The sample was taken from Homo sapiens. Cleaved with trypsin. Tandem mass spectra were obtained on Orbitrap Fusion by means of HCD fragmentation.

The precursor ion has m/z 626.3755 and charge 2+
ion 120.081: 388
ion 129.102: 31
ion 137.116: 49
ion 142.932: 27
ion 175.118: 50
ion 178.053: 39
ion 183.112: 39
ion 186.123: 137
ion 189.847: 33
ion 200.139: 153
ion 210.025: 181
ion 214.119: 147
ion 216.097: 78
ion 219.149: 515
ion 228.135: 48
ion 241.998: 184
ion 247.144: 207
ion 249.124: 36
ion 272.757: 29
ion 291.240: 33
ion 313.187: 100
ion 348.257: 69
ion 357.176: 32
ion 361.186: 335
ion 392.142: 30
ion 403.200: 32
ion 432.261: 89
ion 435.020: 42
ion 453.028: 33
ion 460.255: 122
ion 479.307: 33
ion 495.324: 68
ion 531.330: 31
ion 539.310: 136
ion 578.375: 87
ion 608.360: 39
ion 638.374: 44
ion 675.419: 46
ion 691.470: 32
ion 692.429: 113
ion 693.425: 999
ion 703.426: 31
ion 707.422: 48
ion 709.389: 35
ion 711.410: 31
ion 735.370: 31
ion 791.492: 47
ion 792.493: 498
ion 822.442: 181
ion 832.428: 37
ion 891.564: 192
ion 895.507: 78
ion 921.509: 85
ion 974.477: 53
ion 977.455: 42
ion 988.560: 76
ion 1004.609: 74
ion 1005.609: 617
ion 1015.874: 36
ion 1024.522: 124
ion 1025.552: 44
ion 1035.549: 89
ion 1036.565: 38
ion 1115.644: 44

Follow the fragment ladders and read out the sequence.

Precursor m/z 626.3755 at 2+ works out to 1250.736 Da neutral mass.

y series from the C-terminal end, starting value H2O + H+ (19.018):
y ion 291.240: +272.222 = residues left unassigned
y ion 348.257: +57.017 = G
y ion 495.324: +147.067 = F
y ion 693.425: +198.101 = a gap that fits P + T (order open)
y ion 792.493: +99.068 = V
y ion 891.564: +99.071 = V
y ion 1005.609: +114.045 = N
Last y ion to whole peptide (MH+): 246.13 = a gap that fits F + V (order open)

b ladder as read from the N-terminus, with a proton (1.007) as the base:
b2 247.144: +246.137 = a gap that fits F + V (order open)
b3 361.186: +114.042 = N
b4 460.255: +99.069 = V

Putting the steps together: <246.137>NVV<198.101>FG<272.222>. This is not a full sequence.

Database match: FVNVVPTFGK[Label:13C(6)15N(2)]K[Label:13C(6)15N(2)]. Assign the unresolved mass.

- FV: calculated 246.137, observed 246.137
- PT: calculated 198.100, observed 198.101
- K[Label:13C(6)15N(2)]K[Label:13C(6)15N(2)]: calculated 272.218, observed 272.222
Calculated mass 1250.736 Da; observed 1250.736 Da.

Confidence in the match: very high, 99%
Assignments: 120.08 imm. F, 137.12 y1-18, 186.12 internal-VN-28, 214.12 internal-VN, 219.15 a2, 247.14 b2, 249.12 internal-TF, 291.24 y2, 313.19 internal-VNV, 348.26 y3, 361.19 b3, 403.20 internal-PTFG, 432.26 a4, 460.26 b4, 495.32 y4, 539.31 internal-PTFGK[Label:13C(6)15N(2)], 675.42 y6-18, 693.43 y6, 792.49 y7, 891.56 y8, 1005.61 y9